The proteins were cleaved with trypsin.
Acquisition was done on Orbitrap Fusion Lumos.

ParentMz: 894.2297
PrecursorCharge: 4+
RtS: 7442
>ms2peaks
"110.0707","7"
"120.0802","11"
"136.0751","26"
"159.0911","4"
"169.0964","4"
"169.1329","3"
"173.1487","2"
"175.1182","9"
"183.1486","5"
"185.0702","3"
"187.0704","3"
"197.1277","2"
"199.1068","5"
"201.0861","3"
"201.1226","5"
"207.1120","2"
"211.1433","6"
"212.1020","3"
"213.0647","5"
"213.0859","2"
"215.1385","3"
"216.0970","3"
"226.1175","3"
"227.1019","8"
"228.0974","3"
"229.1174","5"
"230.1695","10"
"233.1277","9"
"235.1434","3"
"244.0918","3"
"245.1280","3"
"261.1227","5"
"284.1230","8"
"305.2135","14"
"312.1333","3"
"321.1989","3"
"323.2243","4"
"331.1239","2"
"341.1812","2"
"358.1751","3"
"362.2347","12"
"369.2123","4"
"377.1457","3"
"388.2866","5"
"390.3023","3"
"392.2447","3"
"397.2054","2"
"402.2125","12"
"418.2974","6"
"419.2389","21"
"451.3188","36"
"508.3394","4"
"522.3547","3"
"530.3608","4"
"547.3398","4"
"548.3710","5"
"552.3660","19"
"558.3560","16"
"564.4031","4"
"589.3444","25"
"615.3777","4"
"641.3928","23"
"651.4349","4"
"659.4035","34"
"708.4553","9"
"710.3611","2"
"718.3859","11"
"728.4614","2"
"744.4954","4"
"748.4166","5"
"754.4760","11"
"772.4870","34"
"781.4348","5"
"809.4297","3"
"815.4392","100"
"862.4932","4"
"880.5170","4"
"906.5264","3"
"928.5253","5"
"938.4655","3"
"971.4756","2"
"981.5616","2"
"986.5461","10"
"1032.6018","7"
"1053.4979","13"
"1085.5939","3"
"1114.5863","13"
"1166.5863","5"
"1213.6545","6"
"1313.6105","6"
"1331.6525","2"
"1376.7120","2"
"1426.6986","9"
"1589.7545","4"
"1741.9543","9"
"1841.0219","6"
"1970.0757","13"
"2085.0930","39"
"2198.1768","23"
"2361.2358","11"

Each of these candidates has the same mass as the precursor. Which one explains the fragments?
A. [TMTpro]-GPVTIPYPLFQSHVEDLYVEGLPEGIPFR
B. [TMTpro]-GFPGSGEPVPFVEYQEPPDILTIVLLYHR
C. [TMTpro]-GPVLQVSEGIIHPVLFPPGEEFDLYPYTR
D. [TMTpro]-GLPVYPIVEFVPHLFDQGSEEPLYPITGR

Candidate A: [TMTpro]-GPVTIPYPLFQSHVEDLYVEGLPEGIPFR.

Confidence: very strong
Fragment matches: y1 = 175.1182, y3 = 419.2389, y5 = 589.3444, y6 = 718.3859, y7 = 815.4392, y8 = 928.5253, y10 = 1114.5863, y11 = 1213.6545, y12 = 1376.7120, y20++ = 1166.5863, b1 = 362.2347, b3 = 558.3560, b4 = 659.4035, b5 = 772.4870, b7 = 1032.6018, b13 = 1741.9543, b14 = 1841.0219, b15 = 1970.0757, b16 = 2085.0930, b17 = 2198.1768, b18 = 2361.2358, y3-NH3 = 402.2125, b4-H2O = 641.3928, b5-H2O = 754.4760, a3 = 530.3608, a5 = 744.4954, PV-CO internal = 169.1329, IP-CO internal = 183.1486, EG internal = 187.0704, PV internal = 197.1277, PE-CO internal = 199.1068, VT internal = 201.1226, IP internal = 211.1433, TI internal = 215.1385, QS internal = 216.0970, PE internal = 227.1019, VE internal = 229.1174, PY-CO internal = 233.1277, PF internal = 245.1280, PY internal = 261.1227, PEG internal = 284.1230, PYP internal = 358.1751, EGLP internal = 397.2054, PLFQSH internal = 710.3611, H immonium = 110.0707, F immonium = 120.0802, Y immonium = 136.0751, tag ion = 305.2135